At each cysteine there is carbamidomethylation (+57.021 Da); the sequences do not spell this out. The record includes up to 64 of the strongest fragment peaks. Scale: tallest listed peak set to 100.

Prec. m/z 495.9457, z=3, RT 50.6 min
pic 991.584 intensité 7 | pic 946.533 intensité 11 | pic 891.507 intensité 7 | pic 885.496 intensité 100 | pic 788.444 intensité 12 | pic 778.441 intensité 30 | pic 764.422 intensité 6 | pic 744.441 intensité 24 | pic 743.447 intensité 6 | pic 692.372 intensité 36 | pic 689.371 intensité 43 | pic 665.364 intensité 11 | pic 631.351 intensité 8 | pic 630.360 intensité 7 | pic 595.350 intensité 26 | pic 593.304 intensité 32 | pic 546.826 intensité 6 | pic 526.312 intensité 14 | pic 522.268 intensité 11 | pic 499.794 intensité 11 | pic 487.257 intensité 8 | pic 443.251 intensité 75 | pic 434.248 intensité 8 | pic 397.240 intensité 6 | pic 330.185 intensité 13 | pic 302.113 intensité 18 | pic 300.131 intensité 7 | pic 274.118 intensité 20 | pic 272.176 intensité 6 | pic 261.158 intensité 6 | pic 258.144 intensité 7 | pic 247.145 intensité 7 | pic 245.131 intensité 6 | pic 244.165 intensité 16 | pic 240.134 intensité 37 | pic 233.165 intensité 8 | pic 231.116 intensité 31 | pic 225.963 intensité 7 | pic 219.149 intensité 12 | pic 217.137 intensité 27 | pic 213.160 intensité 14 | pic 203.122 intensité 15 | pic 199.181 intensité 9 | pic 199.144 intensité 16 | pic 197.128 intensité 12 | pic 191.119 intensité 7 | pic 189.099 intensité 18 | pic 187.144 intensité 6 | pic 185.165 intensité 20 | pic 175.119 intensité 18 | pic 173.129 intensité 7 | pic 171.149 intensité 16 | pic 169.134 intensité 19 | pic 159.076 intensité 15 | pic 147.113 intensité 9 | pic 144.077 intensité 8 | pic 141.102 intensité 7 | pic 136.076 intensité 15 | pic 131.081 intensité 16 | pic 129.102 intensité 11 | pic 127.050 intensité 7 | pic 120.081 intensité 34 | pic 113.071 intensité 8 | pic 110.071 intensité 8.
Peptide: GTVVMIPVYTLHR
Probability correct: 99%
Could also be: none found
Mods: none; Formula: C68H112N18O17S; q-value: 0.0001; Order not fixed by the main ion series: G1-T2, V4-M5, T10-H12
Marked peaks: 110.071 is H immonium, 131.081 is a2, 136.076 is Y immonium, 159.076 is b2, 175.119 is y1, 240.134 is b3-H2O, 258.144 is b3, 330.185 is VVM internal, 434.248 is y7-H2O²⁺, 443.251 is y7²⁺, 499.794 is y8²⁺, 526.312 is y4, 689.371 is y5, 788.444 is y6, 885.496 is y7

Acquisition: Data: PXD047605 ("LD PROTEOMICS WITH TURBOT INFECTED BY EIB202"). The sample analysed here came from Scophthalmus maximus. Conditions of this sample: material: liver lipid droplets; time: 48 hours post-injection; treatment: PBS injection (control). Proteolysis was carried out with trypsin. Instrument: Q Exactive HF (fragmentation by HCD).